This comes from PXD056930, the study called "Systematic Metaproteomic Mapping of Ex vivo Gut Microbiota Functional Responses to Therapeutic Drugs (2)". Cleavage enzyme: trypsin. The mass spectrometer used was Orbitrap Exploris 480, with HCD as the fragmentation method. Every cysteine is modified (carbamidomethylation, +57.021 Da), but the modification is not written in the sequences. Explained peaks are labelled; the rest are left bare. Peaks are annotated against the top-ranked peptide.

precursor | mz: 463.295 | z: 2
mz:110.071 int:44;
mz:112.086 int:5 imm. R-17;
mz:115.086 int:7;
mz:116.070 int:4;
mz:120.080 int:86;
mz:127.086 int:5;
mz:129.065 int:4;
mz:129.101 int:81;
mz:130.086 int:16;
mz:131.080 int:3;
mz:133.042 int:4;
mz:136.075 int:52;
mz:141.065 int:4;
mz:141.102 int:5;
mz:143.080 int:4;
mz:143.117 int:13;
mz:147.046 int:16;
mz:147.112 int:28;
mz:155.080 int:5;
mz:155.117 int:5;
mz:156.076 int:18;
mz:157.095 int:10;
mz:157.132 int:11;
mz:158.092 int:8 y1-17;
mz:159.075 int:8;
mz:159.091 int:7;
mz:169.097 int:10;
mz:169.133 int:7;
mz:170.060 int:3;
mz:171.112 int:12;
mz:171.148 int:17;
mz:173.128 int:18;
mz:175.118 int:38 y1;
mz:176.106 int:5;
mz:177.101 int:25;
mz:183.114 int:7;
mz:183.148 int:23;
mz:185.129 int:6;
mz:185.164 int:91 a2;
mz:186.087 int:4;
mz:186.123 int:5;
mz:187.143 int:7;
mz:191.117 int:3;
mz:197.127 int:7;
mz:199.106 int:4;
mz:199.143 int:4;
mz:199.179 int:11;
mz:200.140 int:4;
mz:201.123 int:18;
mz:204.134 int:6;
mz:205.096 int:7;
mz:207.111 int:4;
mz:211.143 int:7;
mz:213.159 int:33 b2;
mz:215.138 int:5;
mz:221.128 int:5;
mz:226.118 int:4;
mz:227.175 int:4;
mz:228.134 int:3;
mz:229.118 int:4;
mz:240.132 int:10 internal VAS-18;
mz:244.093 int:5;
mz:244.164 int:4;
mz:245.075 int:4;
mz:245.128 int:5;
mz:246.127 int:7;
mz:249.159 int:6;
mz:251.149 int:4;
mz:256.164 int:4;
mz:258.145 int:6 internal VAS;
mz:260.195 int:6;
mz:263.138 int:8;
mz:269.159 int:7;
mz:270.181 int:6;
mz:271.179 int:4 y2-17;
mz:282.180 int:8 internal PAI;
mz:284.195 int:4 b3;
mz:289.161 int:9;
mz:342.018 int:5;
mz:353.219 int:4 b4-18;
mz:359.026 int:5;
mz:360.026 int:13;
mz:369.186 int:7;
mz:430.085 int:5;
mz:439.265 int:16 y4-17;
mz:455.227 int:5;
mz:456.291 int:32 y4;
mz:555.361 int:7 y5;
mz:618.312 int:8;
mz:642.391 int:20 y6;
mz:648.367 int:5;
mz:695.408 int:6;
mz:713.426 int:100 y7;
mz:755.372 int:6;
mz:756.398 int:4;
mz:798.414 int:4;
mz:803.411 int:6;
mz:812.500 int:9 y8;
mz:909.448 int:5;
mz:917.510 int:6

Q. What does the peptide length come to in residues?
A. Residue count: 9.

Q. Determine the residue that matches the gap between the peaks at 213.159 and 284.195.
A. Observed difference: 71.036. Matching residue: alanine (A). Residue mass: 71.037.

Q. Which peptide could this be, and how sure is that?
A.
1. LVASVPAIR	0.99

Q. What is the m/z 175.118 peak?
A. m/z 175.118 = y1; the last residue (R), charge 1+.

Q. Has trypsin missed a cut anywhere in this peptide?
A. Zero.

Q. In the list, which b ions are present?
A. b2 and b3.